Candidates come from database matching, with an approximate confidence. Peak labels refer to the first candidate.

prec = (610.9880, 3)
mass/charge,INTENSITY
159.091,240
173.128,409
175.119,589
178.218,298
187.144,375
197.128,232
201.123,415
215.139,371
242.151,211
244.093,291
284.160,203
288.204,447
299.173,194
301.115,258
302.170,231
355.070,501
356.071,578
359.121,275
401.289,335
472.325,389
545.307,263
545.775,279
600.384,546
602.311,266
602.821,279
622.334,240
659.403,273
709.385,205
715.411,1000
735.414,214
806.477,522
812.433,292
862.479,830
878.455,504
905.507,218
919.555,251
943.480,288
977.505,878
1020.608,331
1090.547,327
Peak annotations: 175.12 is y1; 812.43 is y8; 943.48 is y9; 1090.55 is y10; 545.78 is y10++; 602.31 is y11++; 709.39 is y13++; 301.12 is b3; 878.46 is y16-H2O++
Possible identities:
  GNEITLLFMSGIHVSGR	90%
Modifications: none; Formula: C80H131N23O24S; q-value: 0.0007; From protein: Discoidin, CUB and LCCL domain-containing protein 2 (DCBLD2, Q96PD2); Organism: Homo sapiens; Precursor neutral mass: 1829.942 Da

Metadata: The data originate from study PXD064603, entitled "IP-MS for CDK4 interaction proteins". The sample material stems from Homo sapiens. Recorded for this sample: strain: HEK-293T; material: cells; genotype: Flag empty vector; treatment: anti-Flag immunoprecipitation; time: 48 h after transfection; extract: Flag M2-agarose pull-down, SDS-PAGE. Digestion enzyme: trypsin. The mass spectrometer used was Orbitrap Fusion Lumos, with HCD as the fragmentation method.